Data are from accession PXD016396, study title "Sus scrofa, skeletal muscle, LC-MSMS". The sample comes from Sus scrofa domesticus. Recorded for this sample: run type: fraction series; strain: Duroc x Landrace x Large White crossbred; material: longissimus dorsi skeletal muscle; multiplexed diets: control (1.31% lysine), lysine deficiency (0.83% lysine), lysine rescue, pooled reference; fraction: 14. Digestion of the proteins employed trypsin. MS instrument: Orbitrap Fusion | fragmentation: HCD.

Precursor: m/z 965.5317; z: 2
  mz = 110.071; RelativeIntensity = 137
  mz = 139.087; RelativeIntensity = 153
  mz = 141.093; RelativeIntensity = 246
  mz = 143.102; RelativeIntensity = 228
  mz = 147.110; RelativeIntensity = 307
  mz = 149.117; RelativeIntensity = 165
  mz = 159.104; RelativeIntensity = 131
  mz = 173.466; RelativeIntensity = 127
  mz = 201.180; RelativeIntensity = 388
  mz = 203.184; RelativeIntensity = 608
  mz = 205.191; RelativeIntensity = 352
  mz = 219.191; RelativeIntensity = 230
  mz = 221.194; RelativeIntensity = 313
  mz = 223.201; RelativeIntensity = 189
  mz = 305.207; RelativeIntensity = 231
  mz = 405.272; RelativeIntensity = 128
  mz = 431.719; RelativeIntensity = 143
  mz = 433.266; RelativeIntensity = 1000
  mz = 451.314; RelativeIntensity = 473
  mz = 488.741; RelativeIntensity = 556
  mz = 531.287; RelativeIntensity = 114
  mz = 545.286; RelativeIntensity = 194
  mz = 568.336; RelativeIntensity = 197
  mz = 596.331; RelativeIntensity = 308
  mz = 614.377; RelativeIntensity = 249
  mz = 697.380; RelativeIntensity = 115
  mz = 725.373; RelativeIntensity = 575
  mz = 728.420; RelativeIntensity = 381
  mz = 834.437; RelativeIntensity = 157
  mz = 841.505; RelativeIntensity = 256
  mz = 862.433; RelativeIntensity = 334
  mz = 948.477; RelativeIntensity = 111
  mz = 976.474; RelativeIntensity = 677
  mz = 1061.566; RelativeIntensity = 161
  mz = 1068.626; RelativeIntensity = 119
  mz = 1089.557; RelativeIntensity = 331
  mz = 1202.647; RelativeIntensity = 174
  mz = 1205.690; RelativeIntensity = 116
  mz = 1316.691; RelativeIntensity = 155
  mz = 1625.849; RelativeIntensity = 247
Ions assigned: [(451.314, "y1 +K[+304.2054]"), (614.377, "y2 +Y"), (728.420, "y3 +N"), (841.505, "y4 +I"), (1068.626, "y6 +NI"), (1205.690, "y7 +H"), (433.266, "b1 +[+304.2054]-Q"), (596.331, "b2 +Y"), (725.373, "b3 +E"), (862.433, "b4 +H"), (976.474, "b5 +N"), (488.741, "b5++"), (1089.557, "b6 +I"), (545.286, "b6++"), (1202.647, "b7 +I"), (1316.691, "b8 +N"), (405.272, "a1"), (568.336, "a2"), (697.380, "a3"), (834.437, "a4"), (948.477, "a5"), (1061.566, "a6"), (110.071, "immonium H")]
Call: [+304.2054]-QYEHNIINYK[+304.2054] [very strong, 99%]
PTMs: an iTRAQ 8-plex tag on the N-terminus and an iTRAQ 8-plex tag on K10
Chemical formula: C74[13C]14H136N22[15N]2O24
Theoretical neutral mass: 1929.0570 Da
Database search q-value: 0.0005
Protein: Actinin alpha 2 (ACTN2, A0A8D1QD64)
Taxon: Sus scrofa